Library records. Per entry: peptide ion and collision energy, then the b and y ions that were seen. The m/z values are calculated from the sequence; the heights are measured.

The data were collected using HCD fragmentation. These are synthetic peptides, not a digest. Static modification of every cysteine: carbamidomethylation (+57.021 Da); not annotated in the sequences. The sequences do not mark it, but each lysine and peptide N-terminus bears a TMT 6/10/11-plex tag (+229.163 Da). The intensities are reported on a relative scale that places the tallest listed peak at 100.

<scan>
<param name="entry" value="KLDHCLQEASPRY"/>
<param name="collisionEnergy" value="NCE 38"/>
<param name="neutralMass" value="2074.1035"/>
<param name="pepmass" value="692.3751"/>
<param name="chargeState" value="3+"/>
<masses>182.081 294.218 408.273 435.235 476.803 522.267 556.818 587.428 593.304 613.360 677.389 722.347 741.911 777.429 815.539 850.405 963.489 1123.520 1260.579</masses>
<heights>9 6 100 9 15 3 24 6 15 12 12 9 12 6 9 12 9 9 18</heights>
<ion>"y1" "b1^2" "b3^2" "y3" "b4^2" "y4" "b5^2" "b1" "y5" "b6^2" "b7^2" "y6" "b8^2" "b9^2" "b3" "y7" "y8" "y9" "y10"</ion>
</scan>

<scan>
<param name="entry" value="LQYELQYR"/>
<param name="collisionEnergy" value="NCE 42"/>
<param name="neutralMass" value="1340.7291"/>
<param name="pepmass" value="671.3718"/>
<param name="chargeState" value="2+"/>
<masses>175.119 338.182 343.254 466.241 471.313 579.325 634.376 708.367 763.419 871.431 876.503 999.489 1004.561</masses>
<heights>71 18 49 11 76 44 50 8 100 19 27 20 13</heights>
<ion>"y1" "y2" "b1" "y3" "b2" "y4" "b3" "y5" "b4" "y6" "b5" "y7" "b6"</ion>
</scan>

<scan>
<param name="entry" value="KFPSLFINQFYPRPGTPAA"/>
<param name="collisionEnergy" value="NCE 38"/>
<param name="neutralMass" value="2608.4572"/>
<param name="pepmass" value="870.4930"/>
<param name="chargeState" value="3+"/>
<masses>258.145 294.218 367.752 416.278 459.794 513.267 516.336 587.428 589.871 646.413 669.368 703.434 734.497 766.421 767.463 840.997 918.581 929.484 1031.665 1076.552 1178.734 1204.611 1291.818 1318.654 1431.738 1578.806</masses>
<heights>17 10 17 3 58 11 92 19 100 28 5 33 16 41 25 3 9 25 13 29 15 14 3 30 8 3</heights>
<ion>"y3" "b1^2" "b2^2" "b3^2" "b4^2" "y6" "b5^2" "b1" "b6^2" "b7^2" "y7" "b8^2" "b2" "y8" "b9^2" "b10^2" "b4" "y9" "b5" "y10" "b6" "y11" "b7" "y12" "y13" "y14"</ion>
</scan>

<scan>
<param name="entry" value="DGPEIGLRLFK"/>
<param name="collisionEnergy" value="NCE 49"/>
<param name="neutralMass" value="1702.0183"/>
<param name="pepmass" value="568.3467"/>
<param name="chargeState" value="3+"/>
<masses>345.197 376.276 396.768 402.219 453.310 481.821 499.271 523.344 534.306 538.363 590.848 602.884 628.314 636.428 651.411 664.382 679.922 741.398 798.419 911.504 962.635</masses>
<heights>88 73 3 81 2 4 11 57 12 17 2 2 100 34 3 1 29 17 32 6 2</heights>
<ion>"b1" "y1" "y4^2" "b2" "y5^2" "y6^2" "b3" "y2" "b8^2" "y7^2" "b9^2" "y8^2" "b4" "y3" "y9^2" "b10^2" "y10^2" "b5" "b6" "b7" "y6"</ion>
</scan>